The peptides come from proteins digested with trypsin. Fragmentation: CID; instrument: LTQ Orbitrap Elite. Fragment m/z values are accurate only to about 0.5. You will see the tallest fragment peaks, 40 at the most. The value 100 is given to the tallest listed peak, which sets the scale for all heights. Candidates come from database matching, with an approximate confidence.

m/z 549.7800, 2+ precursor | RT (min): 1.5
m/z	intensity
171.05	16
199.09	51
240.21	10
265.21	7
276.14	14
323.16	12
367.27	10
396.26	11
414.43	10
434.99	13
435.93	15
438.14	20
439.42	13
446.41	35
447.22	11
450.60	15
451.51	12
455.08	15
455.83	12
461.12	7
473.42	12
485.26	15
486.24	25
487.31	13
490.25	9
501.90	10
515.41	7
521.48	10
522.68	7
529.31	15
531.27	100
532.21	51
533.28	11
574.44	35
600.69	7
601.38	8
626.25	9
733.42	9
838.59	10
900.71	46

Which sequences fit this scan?
PTPAASQPSSR [0.95]

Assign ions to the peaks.
446.41 is y_4, 574.44 is y_5, 900.71 is y_9, 199.09 is b_2, 367.27 is b_4, 733.42 is b_8-NH3, 171.05 is a_2, 447.22 is y_4 iso1

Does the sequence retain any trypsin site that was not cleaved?
Missed sites: 0.

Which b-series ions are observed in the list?
b2 and b4.

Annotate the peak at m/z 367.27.
mz=367.27; ion=b_4; description=the first 4 residues (PTPA), charge 1+

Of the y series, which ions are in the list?
y4, y5 and y9.